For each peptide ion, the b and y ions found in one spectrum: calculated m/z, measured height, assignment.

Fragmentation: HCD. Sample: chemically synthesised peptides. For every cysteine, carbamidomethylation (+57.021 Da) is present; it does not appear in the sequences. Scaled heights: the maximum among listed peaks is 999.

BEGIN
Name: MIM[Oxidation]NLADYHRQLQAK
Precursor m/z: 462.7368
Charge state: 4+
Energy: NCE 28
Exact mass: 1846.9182
147.113 422 y1; 218.150 68 y2;
245.132 109 b2; 294.175 166 y7³⁺;
294.179 166 y5²⁺; 346.208 37 y3;
348.530 253 y8³⁺; 392.167 96 b3;
410.551 72 y10³⁺; 440.759 185 y7²⁺;
448.246 51 y11³⁺; 506.210 235 b4;
522.291 408 y8²⁺; 535.272 227 y13³⁺;
572.966 250 y14³⁺; 579.804 928 y9²⁺;
615.323 999 y10²⁺; 619.294 131 b5;
671.865 250 y11²⁺; 728.886 360 y12²⁺;
802.404 119 y13²⁺
END

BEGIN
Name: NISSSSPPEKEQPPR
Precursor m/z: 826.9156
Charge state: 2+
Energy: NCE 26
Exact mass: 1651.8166
228.134 370 b2; 315.166 103 b3;
369.224 387 y3; 489.230 63 b5;
497.283 176 y4; 539.288 564 y9²⁺;
576.262 138 b6; 582.804 153 y10²⁺;
626.320 121 y11²⁺; 626.326 121 y5;
669.836 198 y12²⁺; 713.352 855 y13²⁺;
754.421 101 y6; 769.894 101 y14²⁺;
980.516 175 y8; 1077.569 999 y9;
1156.548 91 b11; 1164.601 162 y10;
1251.633 163 y11; 1284.607 107 b12;
1338.665 183 y12; 1425.697 364 y13
END

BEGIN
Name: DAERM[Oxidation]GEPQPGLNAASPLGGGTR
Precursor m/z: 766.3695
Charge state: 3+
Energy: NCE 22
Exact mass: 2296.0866
187.071 13 b2; 276.167 7 y2;
316.114 9 b3; 329.188 130 y7²⁺;
333.188 7 y3; 372.704 63 y8²⁺;
390.210 20 y4; 403.161 18 b7²⁺;
443.741 12 y10²⁺; 447.231 55 y5;
451.687 25 b8²⁺; 472.215 14 b4;
500.762 63 y11²⁺; 515.717 206 b9²⁺;
557.304 25 y12²⁺; 560.315 16 y6;
564.243 25 b10²⁺; 592.754 159 b11²⁺;
619.250 16 b5; 634.341 999 y14²⁺;
649.296 303 b12²⁺; 657.368 451 y7;
676.272 10 b6; 706.317 175 b13²⁺;
741.836 641 b14²⁺; 744.400 453 y8;
746.897 232 y16²⁺; 777.354 259 b15²⁺;
805.315 397 b7; 815.437 503 y9;
820.870 179 b16²⁺; 886.474 216 y10;
902.367 11 b8; 925.939 15 b18²⁺;
991.497 12 y20²⁺; 1000.517 304 y11;
1011.471 11 b21²⁺; 1030.426 621 b9;
1113.601 21 y12; 1170.623 22 y13;
1184.500 40 b11; 1267.675 161 y14;
1297.584 50 b12; 1553.701 11 b15;
1640.733 10 b16
END

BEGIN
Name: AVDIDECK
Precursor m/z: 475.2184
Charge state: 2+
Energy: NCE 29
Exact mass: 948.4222
147.113 26 y1; 171.113 271 b2;
286.140 139 b3; 307.143 238 y2;
399.224 2 b4; 436.186 89 y3;
439.700 8 y7²⁺; 551.213 241 y4;
664.297 185 y5; 779.324 999 y6;
878.392 36 y7
END

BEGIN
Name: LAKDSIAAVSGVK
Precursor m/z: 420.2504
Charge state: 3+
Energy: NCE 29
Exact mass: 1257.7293
147.113 220 y1; 185.128 130 b2;
245.155 68 y5²⁺; 246.181 48 y2;
258.145 28 b5²⁺; 303.203 154 y3;
316.192 25 y7²⁺; 350.205 24 b7²⁺;
390.235 819 y4; 416.250 75 y9²⁺;
428.250 84 b4; 489.303 761 y5;
515.282 314 b5; 537.811 79 y11²⁺;
560.340 999 y6; 573.330 197 y12²⁺;
628.366 267 b6; 631.377 871 y7;
699.404 178 b7; 770.441 129 b8;
946.520 53 y10
END

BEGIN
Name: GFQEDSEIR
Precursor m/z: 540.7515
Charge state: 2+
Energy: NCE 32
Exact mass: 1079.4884
175.119 231 y1; 205.097 299 b2;
252.642 5 y4²⁺; 288.203 412 y2;
310.156 19 y5²⁺; 333.156 99 b3;
417.246 132 y3; 438.707 62 y7²⁺;
462.198 20 b4; 504.278 472 y4;
512.241 16 y8²⁺; 577.225 3 b5;
619.305 649 y5; 748.347 999 y6;
876.406 661 y7
END

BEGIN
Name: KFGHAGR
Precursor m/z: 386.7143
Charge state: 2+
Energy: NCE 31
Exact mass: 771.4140
175.119 321 y1; 220.622 108 y4²⁺;
232.140 44 y2; 249.133 103 y5²⁺;
276.171 69 b2; 303.178 156 y3;
322.667 148 y6²⁺; 333.192 16 b3;
440.236 142 y4; 470.251 11 b4;
497.258 892 y5; 644.326 999 y6
END

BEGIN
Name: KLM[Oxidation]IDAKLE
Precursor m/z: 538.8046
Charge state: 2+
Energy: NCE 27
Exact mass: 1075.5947
148.060 220 y1; 242.186 120 b2;
261.145 706 y2; 408.736 135 b7²⁺;
418.215 29 y7²⁺; 460.277 256 y4;
465.278 999 b8²⁺; 474.757 64 y8²⁺;
502.306 76 b4; 575.304 96 y5;
617.333 243 b5; 688.370 309 b6;
688.388 309 y6; 816.465 363 b7;
835.423 116 y7; 929.549 29 b8;
948.507 93 y8
END

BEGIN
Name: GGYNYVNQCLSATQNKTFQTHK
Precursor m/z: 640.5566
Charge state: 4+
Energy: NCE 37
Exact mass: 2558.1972
115.050 113 b2; 147.113 663 y1;
278.114 825 b3; 284.172 575 y2;
385.219 306 y3; 392.156 269 b4;
513.278 152 y4; 555.220 300 b5;
616.823 373 y10²⁺; 652.341 217 y11²⁺;
660.346 390 y5; 695.857 999 y12²⁺;
752.399 348 y13²⁺; 761.394 524 y6;
832.415 182 y14²⁺; 889.489 268 y7;
1003.532 444 y8
END

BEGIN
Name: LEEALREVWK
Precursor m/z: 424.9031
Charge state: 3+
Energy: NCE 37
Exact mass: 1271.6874
147.113 999 y1; 243.134 258 b2;
333.192 594 y2; 415.748 37 y6²⁺;
432.261 72 y3; 443.214 10 b4;
451.266 132 y7²⁺; 515.788 253 y8²⁺;
561.303 57 y4; 580.309 157 y9²⁺;
717.404 144 y5; 830.488 183 y6;
841.441 49 b7; 901.525 421 y7;
1030.568 136 y8
END

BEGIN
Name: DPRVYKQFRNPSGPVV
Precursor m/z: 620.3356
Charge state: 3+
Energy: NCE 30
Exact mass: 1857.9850
118.086 289 y1; 217.155 16 y2;
314.207 111 y3; 371.229 49 y4;
380.211 9 b6²⁺; 468.257 48 b4;
555.314 26 y6; 595.825 118 b9²⁺;
631.320 13 b5; 652.847 30 b10²⁺;
701.373 39 b11²⁺; 744.889 41 b12²⁺;
745.909 15 y13²⁺; 759.415 71 b6;
773.400 999 b13²⁺; 825.458 20 y8;
871.460 156 b15²⁺; 972.526 23 y9
END

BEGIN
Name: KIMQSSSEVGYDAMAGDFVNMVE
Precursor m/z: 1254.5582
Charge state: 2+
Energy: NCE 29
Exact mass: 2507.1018
148.060 100 y1; 247.129 302 y2;
373.227 98 b3; 378.169 99 y3;
492.212 245 y4; 663.306 107 b12²⁺;
698.824 238 b13²⁺; 762.381 134 b7;
764.345 134 b14²⁺; 799.863 174 b15²⁺;
885.887 380 b17²⁺; 891.424 459 b8;
959.422 155 b18²⁺; 990.492 999 b9;
1047.514 228 b10; 1131.497 757 b21²⁺;
1210.577 345 b11; 1325.604 217 b12;
1396.641 157 b13; 1527.682 157 b14
END

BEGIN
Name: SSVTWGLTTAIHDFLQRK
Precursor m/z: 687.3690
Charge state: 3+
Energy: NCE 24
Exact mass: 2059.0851
147.113 78 y1; 175.071 92 b2;
274.140 62 b3; 375.187 160 b4;
665.367 289 y11²⁺; 721.909 147 y12²⁺;
750.420 999 y13²⁺; 843.460 857 y14²⁺;
893.984 998 y15²⁺; 943.511 197 y7;
943.518 197 y16²⁺; 1127.632 33 y9
END

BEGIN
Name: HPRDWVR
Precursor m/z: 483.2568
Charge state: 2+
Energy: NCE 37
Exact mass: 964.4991
175.119 999 y1; 235.119 141 b2;
366.201 70 y5²⁺; 414.727 437 y6²⁺;
460.267 479 y3; 506.247 243 b4;
575.294 235 y4
END